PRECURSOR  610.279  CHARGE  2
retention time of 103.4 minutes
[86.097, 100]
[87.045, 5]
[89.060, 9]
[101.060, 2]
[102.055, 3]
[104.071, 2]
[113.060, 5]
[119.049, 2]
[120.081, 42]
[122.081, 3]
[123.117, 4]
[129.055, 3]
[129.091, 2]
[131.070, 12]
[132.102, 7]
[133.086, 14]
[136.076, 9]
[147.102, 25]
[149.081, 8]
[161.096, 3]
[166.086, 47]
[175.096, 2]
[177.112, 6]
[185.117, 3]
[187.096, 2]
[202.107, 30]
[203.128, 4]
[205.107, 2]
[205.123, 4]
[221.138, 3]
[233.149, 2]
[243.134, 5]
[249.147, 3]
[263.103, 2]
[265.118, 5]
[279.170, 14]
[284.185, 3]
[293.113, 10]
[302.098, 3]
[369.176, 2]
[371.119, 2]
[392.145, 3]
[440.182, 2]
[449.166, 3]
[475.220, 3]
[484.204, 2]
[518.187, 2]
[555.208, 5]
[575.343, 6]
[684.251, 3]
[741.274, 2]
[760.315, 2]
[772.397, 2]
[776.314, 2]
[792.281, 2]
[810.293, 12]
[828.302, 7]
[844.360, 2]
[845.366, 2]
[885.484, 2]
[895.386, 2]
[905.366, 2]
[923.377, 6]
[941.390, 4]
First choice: YEFDEGSIIF
Confidence: almost certain, 99%
PTMs: none
Calculated mass: 1218.5445 Da
Backbone bonds with an ion: 8 of 9
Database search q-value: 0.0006
Protein: ATP synthase F(1) complex subunit gamma, mitochondrial (ATP5F1C, P36542)
Residues: 178-187
Taxon: Homo sapiens
Residues the ladder does not order: Y1-E2
Peak labels: 86.097: immonium L/I, 166.086: y1+, 120.081: immonium F, 279.170: y2+, 810.293: b7-H2O+, 293.113: b2+, 136.076: immonium Y, 828.302: b7+, 923.377: b8-H2O+, 265.118: a2+, 555.208: b4+, 941.390: b8+, 449.166: int. FDEG, 102.055: immonium E, 392.145: int. EFD, 684.251: b5+, 302.098: int. DEG, 741.274: b6+, 440.182: b3+, 263.103: int. FD

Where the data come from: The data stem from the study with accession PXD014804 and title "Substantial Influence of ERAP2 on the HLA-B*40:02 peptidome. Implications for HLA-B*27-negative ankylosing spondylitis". Species sampled: Homo sapiens. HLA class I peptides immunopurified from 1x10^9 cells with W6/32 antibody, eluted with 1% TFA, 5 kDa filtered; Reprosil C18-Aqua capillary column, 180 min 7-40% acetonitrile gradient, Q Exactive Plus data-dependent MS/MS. Conditions of this sample: strain: HMy2.C1R transfected with HLA-B*40:02; material: B lymphoblastoid cells; extract: HLA class I-bound peptides (W6/32 immunoaffinity, acid elution). These peptides were analyzed without prior protease digestion. Fragmentation | HCD.